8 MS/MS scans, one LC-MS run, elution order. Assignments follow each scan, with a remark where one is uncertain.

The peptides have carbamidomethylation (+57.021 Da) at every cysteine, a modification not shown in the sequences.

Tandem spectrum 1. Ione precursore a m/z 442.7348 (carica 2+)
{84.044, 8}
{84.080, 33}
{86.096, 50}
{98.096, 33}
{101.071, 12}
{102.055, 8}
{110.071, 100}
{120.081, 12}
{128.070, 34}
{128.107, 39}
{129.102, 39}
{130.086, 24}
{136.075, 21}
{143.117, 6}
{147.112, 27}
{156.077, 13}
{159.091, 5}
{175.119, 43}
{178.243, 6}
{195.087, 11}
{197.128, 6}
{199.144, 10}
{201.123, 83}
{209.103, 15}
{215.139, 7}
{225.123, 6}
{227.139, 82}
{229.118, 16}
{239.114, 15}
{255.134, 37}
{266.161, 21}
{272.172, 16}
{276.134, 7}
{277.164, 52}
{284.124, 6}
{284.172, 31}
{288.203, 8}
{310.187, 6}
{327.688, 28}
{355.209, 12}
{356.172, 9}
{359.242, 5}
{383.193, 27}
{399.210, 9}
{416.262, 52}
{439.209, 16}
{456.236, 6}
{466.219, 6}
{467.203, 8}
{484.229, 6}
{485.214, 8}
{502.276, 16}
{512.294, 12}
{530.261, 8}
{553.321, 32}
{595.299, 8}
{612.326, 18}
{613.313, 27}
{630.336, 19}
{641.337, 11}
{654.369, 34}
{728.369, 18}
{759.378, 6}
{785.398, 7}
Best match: [Delta:H(2)C(2)]-VEQFAHK (85%)
Precursor error: -0.2 ppm
Intensity explained: 44%
Ions assigned: 84.044: E-H2O immonium, 84.080: K-NH3 immonium, 98.096: a1, 101.071: Q immonium, 102.055: E immonium, 110.071: H immonium, 120.081: F immonium, 129.102: y1-H2O, 130.086: y1-NH3, 147.112: y1, 227.139: a2, 255.134: b2, 266.161: y2-H2O, 284.172: y2, 355.209: y3, 356.172: int. FAH, 383.193: b3, 484.229: int. QFAH, 502.276: y4, 530.261: b4, 613.313: y5-NH3, 630.336: y5, 759.378: y6

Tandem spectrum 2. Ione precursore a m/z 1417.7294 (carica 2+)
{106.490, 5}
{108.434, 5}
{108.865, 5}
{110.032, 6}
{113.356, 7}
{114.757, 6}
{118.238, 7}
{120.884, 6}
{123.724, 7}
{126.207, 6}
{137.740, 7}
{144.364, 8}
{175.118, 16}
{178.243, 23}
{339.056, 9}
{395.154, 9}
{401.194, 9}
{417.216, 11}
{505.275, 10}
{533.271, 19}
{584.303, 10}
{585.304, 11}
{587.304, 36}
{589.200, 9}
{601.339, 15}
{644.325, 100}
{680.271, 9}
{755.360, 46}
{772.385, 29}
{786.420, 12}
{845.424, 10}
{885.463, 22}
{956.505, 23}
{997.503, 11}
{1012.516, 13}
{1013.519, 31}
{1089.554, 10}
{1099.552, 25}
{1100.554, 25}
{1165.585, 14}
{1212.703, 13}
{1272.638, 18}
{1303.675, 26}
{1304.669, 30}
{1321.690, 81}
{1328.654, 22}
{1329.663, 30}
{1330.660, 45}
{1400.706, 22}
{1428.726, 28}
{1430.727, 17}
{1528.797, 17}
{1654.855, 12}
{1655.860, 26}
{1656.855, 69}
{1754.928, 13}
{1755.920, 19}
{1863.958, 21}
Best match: AALDNVKSGSHVQVVGTASPEGGAALNQR with an M+1 precursor (90%)
Formula: C118H197N39O42
Intensity explained: 26%
Ions assigned: 175.118: y1, 417.216: y3, 584.303: b6, 585.304: b6+i, 601.339: y5, 786.420: y8, 1012.516: y10, 1013.519: y10+i, 1099.552: y11, 1100.554: y11+i, 1328.654: y14, 1329.663: y14+i, 1330.660: y14+2i, 1654.855: y17, 1655.860: y17+i

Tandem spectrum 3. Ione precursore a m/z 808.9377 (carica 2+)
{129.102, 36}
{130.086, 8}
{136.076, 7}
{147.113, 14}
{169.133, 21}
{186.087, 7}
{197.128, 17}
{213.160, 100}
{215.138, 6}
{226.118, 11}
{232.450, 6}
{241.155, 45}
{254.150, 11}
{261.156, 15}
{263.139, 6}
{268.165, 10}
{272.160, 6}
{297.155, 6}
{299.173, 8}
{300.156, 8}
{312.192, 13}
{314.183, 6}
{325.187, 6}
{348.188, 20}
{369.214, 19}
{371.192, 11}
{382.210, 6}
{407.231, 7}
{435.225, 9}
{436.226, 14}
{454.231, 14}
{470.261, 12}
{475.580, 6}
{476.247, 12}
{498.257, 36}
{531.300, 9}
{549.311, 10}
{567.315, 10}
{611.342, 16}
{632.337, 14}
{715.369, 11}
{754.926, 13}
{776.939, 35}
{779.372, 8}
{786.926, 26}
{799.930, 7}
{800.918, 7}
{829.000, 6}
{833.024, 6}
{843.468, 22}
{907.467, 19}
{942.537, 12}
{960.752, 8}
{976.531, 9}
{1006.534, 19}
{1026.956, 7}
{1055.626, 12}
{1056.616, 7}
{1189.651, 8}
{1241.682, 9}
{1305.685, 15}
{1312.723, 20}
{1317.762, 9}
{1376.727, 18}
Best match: [Delta:H(2)C(2)]-TLAGELVKM[Oxidation]GVQSNK (90%)
Precursor error: +0.3 ppm
Intensity explained: 64%
Ions assigned: 129.102: y1-H2O, 130.086: y1-NH3, 147.113: y1, 213.160: a2, 241.155: b2, 261.156: y2, 300.156: int. GEL, 312.192: b3, 348.188: y3, 369.214: b4, 371.192: int. LAGE, 470.261: a5, 476.247: y4, 498.257: b5, 611.342: b6, 632.337: y6, 715.369: y7-CH4SO, 776.939: parent-CH4SO²⁺, 779.372: y7, 799.930: parent-H2O²⁺, 843.468: y8-CH4SO, 907.467: y8, 942.537: y9-CH4SO, 1006.534: y9, 1055.626: y10-CH4SO, 1241.682: y12-CH4SO, 1305.685: y12, 1312.723: y13-CH4SO, 1376.727: y13

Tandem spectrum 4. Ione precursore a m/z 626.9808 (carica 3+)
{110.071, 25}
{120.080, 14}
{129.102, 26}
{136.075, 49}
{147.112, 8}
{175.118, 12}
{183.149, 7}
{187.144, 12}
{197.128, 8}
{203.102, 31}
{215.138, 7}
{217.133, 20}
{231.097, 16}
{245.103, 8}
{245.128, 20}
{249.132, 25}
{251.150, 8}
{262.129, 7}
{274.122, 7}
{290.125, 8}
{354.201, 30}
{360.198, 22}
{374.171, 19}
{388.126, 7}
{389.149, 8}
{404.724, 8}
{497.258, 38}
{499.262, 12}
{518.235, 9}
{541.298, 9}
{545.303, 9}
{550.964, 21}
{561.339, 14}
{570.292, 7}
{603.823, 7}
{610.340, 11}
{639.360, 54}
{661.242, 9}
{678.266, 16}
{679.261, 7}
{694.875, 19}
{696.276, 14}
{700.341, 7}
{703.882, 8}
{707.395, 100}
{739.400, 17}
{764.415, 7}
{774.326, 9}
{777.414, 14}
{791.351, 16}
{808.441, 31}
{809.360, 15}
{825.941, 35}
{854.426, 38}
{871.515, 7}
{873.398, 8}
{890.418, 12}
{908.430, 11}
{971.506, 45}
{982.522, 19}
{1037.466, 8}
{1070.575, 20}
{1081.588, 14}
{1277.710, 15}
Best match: [Acetyl]-QHDLCIVYTPLHGAGR (85%)
Formula: C82H127N25O24S
Precursor error: -0.0 ppm
Intensity explained: 49%
Ions assigned: 110.071: H immonium, 136.075: Y immonium, 175.118: y1, 249.132: y5²⁺, 251.150: int. LH, 274.122: int. LC, 290.125: b2-H2O, 354.201: y7²⁺, 360.198: y4, 389.149: int. DLC, 404.724: y8²⁺, 497.258: y5, 518.235: b4-H2O, 570.292: y15³⁺, 610.340: y6, 678.266: b5-H2O, 696.276: b5, 707.395: y7, 791.351: b6-H2O, 808.441: y8, 809.360: b6, 890.418: b7-H2O, 908.430: b7, 971.506: y9, 1070.575: y10

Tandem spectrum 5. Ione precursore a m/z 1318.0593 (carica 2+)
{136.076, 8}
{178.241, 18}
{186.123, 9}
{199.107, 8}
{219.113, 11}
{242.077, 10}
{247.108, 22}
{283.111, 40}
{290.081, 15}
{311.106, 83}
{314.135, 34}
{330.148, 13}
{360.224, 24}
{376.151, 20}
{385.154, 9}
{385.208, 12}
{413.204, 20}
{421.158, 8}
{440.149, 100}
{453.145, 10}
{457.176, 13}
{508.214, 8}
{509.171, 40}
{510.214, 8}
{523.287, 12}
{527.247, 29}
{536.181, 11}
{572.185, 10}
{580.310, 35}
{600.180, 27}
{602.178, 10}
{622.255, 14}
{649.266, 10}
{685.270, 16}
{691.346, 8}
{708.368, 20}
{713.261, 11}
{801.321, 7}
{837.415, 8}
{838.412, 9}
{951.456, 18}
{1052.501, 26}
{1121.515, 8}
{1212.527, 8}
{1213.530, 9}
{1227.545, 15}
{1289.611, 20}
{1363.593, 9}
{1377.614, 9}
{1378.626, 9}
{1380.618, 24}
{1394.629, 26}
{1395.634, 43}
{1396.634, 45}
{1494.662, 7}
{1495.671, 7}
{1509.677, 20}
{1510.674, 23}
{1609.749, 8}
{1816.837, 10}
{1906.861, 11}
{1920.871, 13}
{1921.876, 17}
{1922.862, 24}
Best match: M[Oxidation]YECLPTDVNPSCTNEQGYNVK (75%)
Ions assigned: 136.076: Y immonium, 199.107: int. PT, 247.108: b2-CH4SO, 283.111: a2, 290.081: int. EC, 311.106: b2, 314.135: int. PTD, 360.224: y3, 376.151: b3-CH4SO, 413.204: int. PTDV, 440.149: b3, 453.145: int. YEC, 523.287: y4, 527.247: int. PTDVN, 536.181: b4-CH4SO, 572.185: a4, 580.310: y5, 600.180: b4, 649.266: b5-CH4SO, 685.270: a5, 691.346: y6-NH3, 708.368: y6, 713.261: b5, 837.415: y7, 951.456: y8, 1052.501: y9, 1212.527: y10, 1213.530: y10+i, 1510.674: y13, 1922.862: y17

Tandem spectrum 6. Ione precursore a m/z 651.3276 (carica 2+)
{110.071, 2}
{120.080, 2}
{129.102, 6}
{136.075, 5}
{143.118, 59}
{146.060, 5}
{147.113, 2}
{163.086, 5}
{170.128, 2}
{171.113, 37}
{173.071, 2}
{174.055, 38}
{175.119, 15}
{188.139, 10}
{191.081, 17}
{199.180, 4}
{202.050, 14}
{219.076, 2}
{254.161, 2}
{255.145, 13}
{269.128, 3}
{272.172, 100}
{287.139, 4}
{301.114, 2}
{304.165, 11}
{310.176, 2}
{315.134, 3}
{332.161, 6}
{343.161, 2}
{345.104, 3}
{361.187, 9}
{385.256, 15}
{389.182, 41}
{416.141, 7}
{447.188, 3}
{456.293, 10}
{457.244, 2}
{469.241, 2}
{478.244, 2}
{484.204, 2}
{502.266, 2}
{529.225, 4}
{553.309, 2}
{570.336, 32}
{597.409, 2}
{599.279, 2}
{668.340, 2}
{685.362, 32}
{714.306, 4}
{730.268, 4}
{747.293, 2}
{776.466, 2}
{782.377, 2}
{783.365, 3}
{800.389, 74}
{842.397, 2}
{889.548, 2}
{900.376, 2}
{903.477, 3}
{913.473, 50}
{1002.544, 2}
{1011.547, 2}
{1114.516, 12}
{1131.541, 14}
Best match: GLW[Dioxidation]LDDNAIPR (90%)
Formula: C57H88N16O19
Precursor error: -0.4 ppm
Intensity explained: 78%
Protein: Aminomethyltransferase (gcvT, A0A246ET92)
Protein positions: 283-293
Ions assigned: 143.118: a2, 171.113: b2, 175.119: y1, 254.161: y2-H2O, 255.145: y2-NH3, 272.172: y2, 301.114: int. DNA, 304.165: int. LW[Dioxidation]-CO, 332.161: int. LW[Dioxidation], 345.104: int. DDN, 361.187: a3, 385.256: y3, 389.182: b3, 416.141: int. DDNA, 447.188: int. W[Dioxidation]LD, 456.293: y4, 457.244: y8²⁺, 502.266: b4, 553.309: y5-NH3, 570.336: y5, 599.279: b5-H2O, 668.340: y6-NH3, 685.362: y6, 714.306: b6-H2O, 782.377: y7-H2O, 783.365: y7-NH3, 800.389: y7, 900.376: b8-NH3, 913.473: y8, 1114.516: y9-NH3, 1131.541: y9

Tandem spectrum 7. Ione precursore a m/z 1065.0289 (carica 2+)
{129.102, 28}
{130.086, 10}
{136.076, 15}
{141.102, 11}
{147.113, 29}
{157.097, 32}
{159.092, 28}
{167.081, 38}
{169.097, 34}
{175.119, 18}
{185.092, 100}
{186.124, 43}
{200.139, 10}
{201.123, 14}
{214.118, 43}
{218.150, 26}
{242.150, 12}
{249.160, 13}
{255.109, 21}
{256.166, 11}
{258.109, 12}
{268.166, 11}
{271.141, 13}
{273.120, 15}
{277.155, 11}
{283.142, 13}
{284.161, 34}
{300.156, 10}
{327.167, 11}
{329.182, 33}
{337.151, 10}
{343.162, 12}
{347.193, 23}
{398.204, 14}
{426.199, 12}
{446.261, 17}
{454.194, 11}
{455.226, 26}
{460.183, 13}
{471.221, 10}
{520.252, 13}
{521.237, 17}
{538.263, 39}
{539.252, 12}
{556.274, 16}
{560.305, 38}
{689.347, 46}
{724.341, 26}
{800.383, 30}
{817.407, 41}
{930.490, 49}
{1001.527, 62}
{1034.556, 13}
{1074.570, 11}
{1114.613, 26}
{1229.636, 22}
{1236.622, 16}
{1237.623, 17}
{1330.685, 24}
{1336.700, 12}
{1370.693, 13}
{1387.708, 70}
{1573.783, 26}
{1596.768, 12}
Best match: [Acetyl]-AAVNGTWGTDIALQENVEAK (80%)
Ions assigned: 129.102: y1-H2O, 130.086: y1-NH3, 147.113: y1, 157.097: a2, 159.092: W immonium, 167.081: b2-H2O, 185.092: b2, 186.124: int. VN-CO, 200.139: y2-H2O, 201.123: y2-NH3, 214.118: int. VN, 218.150: y2, 242.150: int. LQ, 255.109: int. NGT-H2O, 256.166: a3, 258.109: int. QE, 271.141: int. VNG, 273.120: int. NGT, 284.161: b3, 300.156: int. DIA, 329.182: y3-H2O, 343.162: int. ENV, 347.193: y3, 398.204: b4, 446.261: y4, 455.226: b5, 460.183: int. WGTD, 471.221: int. QENV, 538.263: b6-H2O, 539.252: b6-NH3, 556.274: b6, 560.305: y5, 689.347: y6, 724.341: b7-H2O, 800.383: y7-NH3, 817.407: y7, 930.490: y8, 1001.527: y9, 1114.613: y10, 1229.636: y11, 1330.685: y12, 1370.693: y13-NH3, 1387.708: y13, 1573.783: y14

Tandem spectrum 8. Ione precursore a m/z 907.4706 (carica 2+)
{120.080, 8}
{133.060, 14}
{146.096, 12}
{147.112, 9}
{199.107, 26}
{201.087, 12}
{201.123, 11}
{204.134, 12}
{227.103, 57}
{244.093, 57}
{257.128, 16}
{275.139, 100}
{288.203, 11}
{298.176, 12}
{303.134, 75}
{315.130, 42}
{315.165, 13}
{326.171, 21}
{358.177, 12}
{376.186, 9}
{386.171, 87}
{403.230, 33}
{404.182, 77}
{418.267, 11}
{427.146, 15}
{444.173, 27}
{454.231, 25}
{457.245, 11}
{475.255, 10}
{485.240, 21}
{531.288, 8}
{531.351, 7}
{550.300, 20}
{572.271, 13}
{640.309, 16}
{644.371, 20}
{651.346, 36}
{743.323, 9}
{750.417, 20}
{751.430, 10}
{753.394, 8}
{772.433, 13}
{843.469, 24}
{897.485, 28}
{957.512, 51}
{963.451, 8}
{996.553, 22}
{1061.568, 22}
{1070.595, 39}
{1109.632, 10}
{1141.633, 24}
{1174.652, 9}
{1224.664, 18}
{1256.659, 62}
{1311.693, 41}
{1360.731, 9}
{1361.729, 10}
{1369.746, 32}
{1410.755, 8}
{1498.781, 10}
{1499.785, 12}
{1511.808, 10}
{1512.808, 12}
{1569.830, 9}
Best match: [Delta:H(2)C(2)]-EFTVSDLVFVTFAQGK (90%)
Precursor error: -1.7 ppm
Intensity explained: 47%
Ions assigned: 120.080: F immonium, 147.112: y1, 201.123: int. TV, 204.134: y2, 275.139: a2, 303.134: b2, 315.165: y3-NH3, 376.186: a3, 386.171: b3-H2O, 403.230: y4, 404.182: b3, 475.255: int. DLVF, 485.240: b4-H2O, 550.300: y5, 572.271: b5-H2O, 651.346: y6, 750.417: y7, 897.485: y8, 996.553: y9, 1109.632: y10, 1224.664: y11, 1311.693: y12, 1410.755: y13, 1511.808: y14, 1512.808: y14+i

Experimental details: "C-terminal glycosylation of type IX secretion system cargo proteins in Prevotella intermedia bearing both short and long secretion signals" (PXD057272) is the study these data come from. organism=Prevotella intermedia ATCC 25611 = DSM 20706. Recorded for this sample: strain: ATCC 25611; medium: brain-heart infusion and tryptic soy broth with hemin, vitamin K and cysteine; time: 24 h growth. enzyme=trypsin. The peptides were measured on Orbitrap Fusion Lumos.